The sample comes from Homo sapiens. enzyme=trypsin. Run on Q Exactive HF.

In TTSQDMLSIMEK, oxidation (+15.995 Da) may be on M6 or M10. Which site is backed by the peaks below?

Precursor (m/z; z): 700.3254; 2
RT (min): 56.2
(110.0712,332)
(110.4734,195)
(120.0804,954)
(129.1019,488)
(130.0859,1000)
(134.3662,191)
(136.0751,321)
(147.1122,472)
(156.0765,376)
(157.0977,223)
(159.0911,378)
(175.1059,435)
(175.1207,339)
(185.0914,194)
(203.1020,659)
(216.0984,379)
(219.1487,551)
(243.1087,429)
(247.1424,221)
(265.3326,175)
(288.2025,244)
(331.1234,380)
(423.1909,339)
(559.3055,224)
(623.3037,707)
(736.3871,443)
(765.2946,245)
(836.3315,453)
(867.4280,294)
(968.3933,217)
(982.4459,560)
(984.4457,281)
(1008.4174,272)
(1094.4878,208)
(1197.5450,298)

The modified residue is M10: TTSQDMLSIM(ox)EK. Checked against y3 at 423.1909, y5 at 623.3037 and y6 at 736.3871: M10 fits, no fit for M6.

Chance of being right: 0.99
Assignments:
- 147.1122: y1
- 423.1909: y3
- 623.3037: y5
- 736.3871: y6
- 867.4280: y7
- 982.4459: y8
- 1197.5450: y10
- 203.1020: b2
- 129.1019: y1-H2O
- 130.0859: y1-NH3
- 559.3055: y5-CH4SO
- 185.0914: b2-H2O
- 175.1059: a2
- 216.0984: internal SQ
- 331.1234: internal SQD